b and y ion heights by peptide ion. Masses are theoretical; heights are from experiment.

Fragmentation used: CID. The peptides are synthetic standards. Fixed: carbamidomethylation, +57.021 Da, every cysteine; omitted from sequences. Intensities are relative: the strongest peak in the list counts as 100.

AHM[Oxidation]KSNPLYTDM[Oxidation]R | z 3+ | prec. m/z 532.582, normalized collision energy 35
175.119; 2 y1
209.103; 12 b2
322.154; 36 y2
343.158; 1 b6²⁺
351.150; 5 y5²⁺
356.139; 3 b3
391.684; 5 b7²⁺
407.692; 6 y6²⁺
437.181; 8 y3
448.226; 87 b8²⁺
456.218; 21 y7²⁺
484.234; 6 b4
513.240; 87 y8²⁺
538.229; 10 y4
556.756; 2 y9²⁺
571.266; 5 b5
580.282; 5 b10²⁺
620.803; 4 y10²⁺
637.795; 42 b11²⁺
685.309; 16 b6
694.321; 39 y11²⁺
701.292; 100 y5
711.313; 3 b12²⁺
814.376; 4 y6
895.445; 2 b8
911.429; 3 y7

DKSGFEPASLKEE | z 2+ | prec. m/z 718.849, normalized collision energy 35
244.129; 6 b2
277.103; 4 y2
331.161; 4 b3
338.679; 2 y6²⁺
387.206; 5 y7²⁺
388.183; 4 b4
405.198; 21 y3
516.753; 2 b10²⁺
518.282; 12 y4
535.251; 10 b5
553.772; 5 y10²⁺
580.801; 6 b11²⁺
597.288; 2 y11²⁺
605.314; 18 y5
645.322; 76 b12²⁺
661.335; 50 y12²⁺
664.294; 39 b6
676.351; 6 y6
761.346; 3 b7
773.404; 100 y7
832.384; 12 b8
902.447; 21 y8
919.416; 10 b9
1032.500; 41 b10
1049.515; 9 y9
1106.536; 23 y10
1160.595; 26 b11
1193.568; 44 y11

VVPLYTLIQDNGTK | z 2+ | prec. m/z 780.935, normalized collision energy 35
419.225; 2 y4
534.252; 4 y5
572.344; 2 b5
662.310; 6 y6
673.392; 9 b6
681.867; 100 y12²⁺
775.394; 2 y7
888.479; 3 y8
899.560; 5 b8
989.526; 5 y9
1027.619; 3 b9
1142.646; 1 b10
1152.589; 3 y10
1362.726; 6 y12